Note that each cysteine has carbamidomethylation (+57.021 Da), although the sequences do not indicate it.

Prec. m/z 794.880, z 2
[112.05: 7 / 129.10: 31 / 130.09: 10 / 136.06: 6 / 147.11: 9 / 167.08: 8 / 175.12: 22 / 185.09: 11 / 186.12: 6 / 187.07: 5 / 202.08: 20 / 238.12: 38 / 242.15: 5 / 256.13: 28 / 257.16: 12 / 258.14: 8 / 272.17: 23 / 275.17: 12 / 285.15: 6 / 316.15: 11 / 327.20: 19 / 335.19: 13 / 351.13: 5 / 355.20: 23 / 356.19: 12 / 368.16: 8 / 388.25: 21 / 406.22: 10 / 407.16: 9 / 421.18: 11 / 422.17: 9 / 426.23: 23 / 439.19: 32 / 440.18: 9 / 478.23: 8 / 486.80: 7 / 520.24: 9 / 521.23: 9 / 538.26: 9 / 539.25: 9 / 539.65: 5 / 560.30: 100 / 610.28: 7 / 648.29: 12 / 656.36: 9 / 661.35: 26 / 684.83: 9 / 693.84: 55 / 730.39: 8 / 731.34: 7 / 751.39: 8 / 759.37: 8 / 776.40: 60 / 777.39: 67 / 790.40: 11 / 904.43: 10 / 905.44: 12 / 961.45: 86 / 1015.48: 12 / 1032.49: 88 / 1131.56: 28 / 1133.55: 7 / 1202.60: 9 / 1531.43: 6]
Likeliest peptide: SNPSAVAGNETPGASTK at M+1 [0.90]
Mods: none; Calculated monoisotopic mass: 1586.7536 Da; Explained intensity: 63%; Bond coverage: 12 of 16; Protein: Tight junction protein 2 (TJP2, Q9UDY2); Residues: 1017-1033; Precursor neutral mass: 1587.745 Da (M+1 peak); Residues the ladder does not order: S1-N2, P3-S4, P12-G13, S15-T16
What each peak is:
| m/z | ion |
|---|---|
| 147.11 | y1 |
| 335.19 | y3 |
| 406.22 | y4 |
| 560.30 | y6 |
| 661.35 | y7 |
| 790.40 | y8 |
| 904.43 | y9 |
| 961.45 | y10 |
| 1032.49 | y11 |
| 1131.56 | y12 |
| 1202.60 | y13 |
| 693.84 | y15(2+) |
| 202.08 | b2 |
| 129.10 | y1-H2O |
| 130.09 | y1-NH3 |
| 684.83 | y15-H2O(2+) |
| 368.16 | b4-H2O |
| 439.19 | b5-H2O |
| 440.18 | b5-NH3 |
| 538.26 | b6-H2O |
| 539.25 | b6-NH3 |
| 610.28 | b7-NH3 |
| 167.08 | internal-PS-H2O |
| 185.09 | internal-PS |
| 238.12 | internal-PSA-H2O |
| 242.15 | internal-AVA |
| 256.13 | internal-PSA |
| 258.14 | internal-SAV |
| 355.20 | internal-PSAV |
| 426.23 | internal-PSAVA |
| 905.44 | y9 iso1 |

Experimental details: The sample is from Homo sapiens. Sample conditions: material: glioblastoma cell line cells. Fragment ions were generated by HCD.